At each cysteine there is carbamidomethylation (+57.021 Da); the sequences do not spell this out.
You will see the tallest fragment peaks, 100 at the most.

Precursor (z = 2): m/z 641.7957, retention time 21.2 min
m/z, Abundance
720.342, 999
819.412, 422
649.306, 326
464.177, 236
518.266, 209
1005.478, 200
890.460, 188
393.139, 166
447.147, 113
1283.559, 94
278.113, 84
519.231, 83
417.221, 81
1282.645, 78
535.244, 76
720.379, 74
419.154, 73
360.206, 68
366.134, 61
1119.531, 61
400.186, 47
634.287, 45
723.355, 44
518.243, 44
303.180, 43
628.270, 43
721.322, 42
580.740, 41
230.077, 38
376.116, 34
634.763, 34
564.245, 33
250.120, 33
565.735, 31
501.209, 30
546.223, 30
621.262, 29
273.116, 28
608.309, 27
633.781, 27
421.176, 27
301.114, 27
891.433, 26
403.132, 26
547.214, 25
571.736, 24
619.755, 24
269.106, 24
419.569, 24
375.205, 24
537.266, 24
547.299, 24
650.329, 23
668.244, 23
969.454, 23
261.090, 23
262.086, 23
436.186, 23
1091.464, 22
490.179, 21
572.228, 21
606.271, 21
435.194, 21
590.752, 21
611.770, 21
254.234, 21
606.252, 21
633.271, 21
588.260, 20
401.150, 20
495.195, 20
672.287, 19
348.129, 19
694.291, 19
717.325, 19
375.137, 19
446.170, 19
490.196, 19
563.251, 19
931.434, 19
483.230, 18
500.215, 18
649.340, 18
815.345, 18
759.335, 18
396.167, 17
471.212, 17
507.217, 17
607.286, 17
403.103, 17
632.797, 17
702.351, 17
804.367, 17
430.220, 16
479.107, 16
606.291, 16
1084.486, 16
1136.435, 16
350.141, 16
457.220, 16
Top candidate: YNDAVAMTGGQR (0.99)
PTMs: none
Chemical formula: C52H83N17O19S
Precursor mass error: -0.3 ppm
Cleavages seen: 9 of 11
Protein: 2-oxoacid ferredoxin oxidoreductase Vor (vor, A0A0H3CCR2)
Organism: Caulobacter vibrioides
Order taken from the database: Q11-R12
Matched peaks: y2+ +QR at 303.180 | y4+ +GG at 417.221 | y5+ +T at 518.266 | y6+ +M at 649.306 | y7+ +A at 720.342 | y8+ +V at 819.412 | y9+ +A at 890.460 | y10+ +D at 1005.478 | y11+ +N at 1119.531 | b2+ +YN at 278.113 | b3+ +D at 393.139 | b4+ +A at 464.177 | b5+ +V at 563.251 | b6+ +A at 634.287 | y4-NH3+ at 400.186 | b2-NH3+ at 261.090 | b3-H2O+ at 375.137 | b3-NH3+ at 376.116 | b4-H2O+ at 446.170 | b4-NH3+ at 447.147 | b5-NH3+ at 546.223 | b11-NH3+ at 1091.464 | a2+ at 250.120 | a4+ at 436.186 | a6+ at 606.291 | parent-H2O++ at 632.797 | parent-NH3++ at 633.271 | int. ND at 230.077 | int. NDA at 301.114

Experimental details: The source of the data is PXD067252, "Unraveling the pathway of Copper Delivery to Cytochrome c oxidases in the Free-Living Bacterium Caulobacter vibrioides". The origin of the sample is Caulobacter vibrioides NA1000. Conditions of this sample: strain: NA1000; material: whole cells. The digest was prepared with trypsin. Tandem mass spectra were obtained on timsTOF Pro.